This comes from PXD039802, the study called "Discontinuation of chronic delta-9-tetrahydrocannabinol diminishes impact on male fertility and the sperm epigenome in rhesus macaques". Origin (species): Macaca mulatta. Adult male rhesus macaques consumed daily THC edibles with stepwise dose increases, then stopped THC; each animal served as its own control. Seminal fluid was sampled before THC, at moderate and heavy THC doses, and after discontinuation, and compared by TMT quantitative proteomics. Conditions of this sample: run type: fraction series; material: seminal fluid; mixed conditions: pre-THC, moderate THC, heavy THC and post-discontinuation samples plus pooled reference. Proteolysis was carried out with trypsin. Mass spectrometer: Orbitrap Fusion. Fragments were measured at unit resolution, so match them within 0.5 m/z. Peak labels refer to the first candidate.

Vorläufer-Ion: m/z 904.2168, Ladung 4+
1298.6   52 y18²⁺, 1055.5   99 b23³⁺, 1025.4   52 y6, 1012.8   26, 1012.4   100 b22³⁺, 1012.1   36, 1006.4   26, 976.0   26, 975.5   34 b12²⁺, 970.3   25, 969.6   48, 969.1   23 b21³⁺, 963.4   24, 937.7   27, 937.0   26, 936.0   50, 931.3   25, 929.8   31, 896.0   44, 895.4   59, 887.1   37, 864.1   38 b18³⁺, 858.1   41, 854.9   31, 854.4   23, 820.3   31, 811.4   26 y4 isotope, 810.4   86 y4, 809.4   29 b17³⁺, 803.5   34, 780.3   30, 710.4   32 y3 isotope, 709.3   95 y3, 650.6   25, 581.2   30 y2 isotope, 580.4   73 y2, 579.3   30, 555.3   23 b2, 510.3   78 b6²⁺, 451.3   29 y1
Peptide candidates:
1) [TMTpro]-LHYGEN[Deamidated]GVQK[TMTpro]DVSQSSSYSQTEEK[TMTpro] [likely]
Measured neutral mass: 3612.838 Da